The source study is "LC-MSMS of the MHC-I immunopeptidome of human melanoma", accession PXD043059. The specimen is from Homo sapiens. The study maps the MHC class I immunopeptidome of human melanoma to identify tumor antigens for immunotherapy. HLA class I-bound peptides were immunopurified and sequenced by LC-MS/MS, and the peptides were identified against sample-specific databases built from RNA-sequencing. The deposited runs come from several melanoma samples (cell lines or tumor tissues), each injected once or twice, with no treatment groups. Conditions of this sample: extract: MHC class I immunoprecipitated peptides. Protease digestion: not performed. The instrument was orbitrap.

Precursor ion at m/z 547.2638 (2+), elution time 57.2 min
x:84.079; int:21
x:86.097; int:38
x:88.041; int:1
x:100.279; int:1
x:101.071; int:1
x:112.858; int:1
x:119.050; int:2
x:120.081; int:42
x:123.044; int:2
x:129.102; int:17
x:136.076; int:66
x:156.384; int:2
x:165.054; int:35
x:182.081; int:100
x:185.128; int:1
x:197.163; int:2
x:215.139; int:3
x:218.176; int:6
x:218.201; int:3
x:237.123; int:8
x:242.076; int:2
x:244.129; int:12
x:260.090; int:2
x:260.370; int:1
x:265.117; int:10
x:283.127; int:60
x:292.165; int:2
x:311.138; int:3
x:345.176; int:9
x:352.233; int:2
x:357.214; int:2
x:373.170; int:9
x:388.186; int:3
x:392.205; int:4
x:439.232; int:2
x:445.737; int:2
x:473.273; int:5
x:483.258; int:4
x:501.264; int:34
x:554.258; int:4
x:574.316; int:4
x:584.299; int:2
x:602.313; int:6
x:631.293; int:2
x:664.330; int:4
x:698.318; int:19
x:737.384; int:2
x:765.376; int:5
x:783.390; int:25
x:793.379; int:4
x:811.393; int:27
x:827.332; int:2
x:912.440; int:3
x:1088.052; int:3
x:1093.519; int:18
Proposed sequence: FYKDSGITY, 99%
Elemental formula: C52H72N10O16 | Monoisotopic mass: 1092.5128 Da | Explained intensity: 73% | Backbone bonds with an ion: 6 of 8 | Organism: Homo sapiens | Precursor neutral mass: 1092.513 Da
Explained peaks:
182.081,y1
283.127,y2
783.390,y7
311.138,b2
439.232,b3
554.258,b4
698.318,b6
811.393,b7
912.440,b8
265.117,y2-H2O
765.376,y7-H2O
793.379,b7-H2O
1093.519,p
215.139,internal IT
244.129,internal KD
292.165,internal YK
373.170,internal DSGI
84.079,imm(K-NH3)
86.097,imm(L/I)
120.081,imm(F)
136.076,imm(Y)